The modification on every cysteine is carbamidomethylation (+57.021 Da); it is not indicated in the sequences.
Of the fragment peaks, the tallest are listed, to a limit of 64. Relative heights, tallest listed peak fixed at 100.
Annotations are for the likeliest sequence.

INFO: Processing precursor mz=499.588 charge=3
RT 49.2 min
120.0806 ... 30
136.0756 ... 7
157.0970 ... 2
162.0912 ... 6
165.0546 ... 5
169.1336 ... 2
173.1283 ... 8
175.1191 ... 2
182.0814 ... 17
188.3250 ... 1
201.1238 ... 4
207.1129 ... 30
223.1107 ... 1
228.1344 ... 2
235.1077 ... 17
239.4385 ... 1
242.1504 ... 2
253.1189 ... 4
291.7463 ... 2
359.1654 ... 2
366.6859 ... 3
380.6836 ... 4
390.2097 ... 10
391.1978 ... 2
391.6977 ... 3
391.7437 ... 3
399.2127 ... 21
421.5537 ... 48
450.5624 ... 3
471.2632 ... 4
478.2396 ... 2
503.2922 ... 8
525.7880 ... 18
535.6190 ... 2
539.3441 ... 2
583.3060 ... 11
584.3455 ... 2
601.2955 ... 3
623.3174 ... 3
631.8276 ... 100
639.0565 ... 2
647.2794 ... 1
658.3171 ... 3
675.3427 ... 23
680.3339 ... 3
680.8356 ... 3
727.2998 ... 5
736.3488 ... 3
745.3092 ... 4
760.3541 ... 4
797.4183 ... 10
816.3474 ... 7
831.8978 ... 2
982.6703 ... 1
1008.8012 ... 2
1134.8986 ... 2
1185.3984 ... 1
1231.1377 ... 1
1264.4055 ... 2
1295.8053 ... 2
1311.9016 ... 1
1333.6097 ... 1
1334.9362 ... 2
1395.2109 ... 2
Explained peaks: 120.08: Imm-F, 136.08: Imm-Y, 173.13: int. LS-CO, 175.12: y1, 201.12: int. LS, 207.11: a2, 235.11: b2, 390.21: y4, 421.55: y11(3+), 450.56: y12(3+), 503.29: y5, 525.79: y9(2+), 583.31: y10(2+), 623.32: y11-NH3(2+), 631.83: y11(2+), 647.28: int. PDDRY, 675.34: y12(2+)
Candidate peptides: {"FSPDDRYILSAGR": "99%"}
Formula: C66H101N19O21 | Explained intensity: 67% | Bonds covered: 7 of 12 | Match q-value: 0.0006 | Source protein: Elongator complex protein 2 (elp2, O94533) | Precursor neutral mass: 1495.742 Da | Residues the ladder does not order: D5-I8, S10-G12

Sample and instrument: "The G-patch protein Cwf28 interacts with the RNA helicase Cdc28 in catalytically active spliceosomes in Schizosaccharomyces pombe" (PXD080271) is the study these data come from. The biological source of the sample is Schizosaccharomyces pombe. Recorded for this sample: strain: h- cwf28-TAP::KanMX4; genotype: Cwf28 C-terminally TAP-tagged; material: tandem affinity purification eluate from cells; treatment: bait: Cwf28-TAP; medium: YE + 5S, 32 °C; extract: tandem affinity purification, tryptic digest. Enzymatic digestion was performed using trypsin. Fragmentation by HCD; spectra measured on LTQ Orbitrap Elite.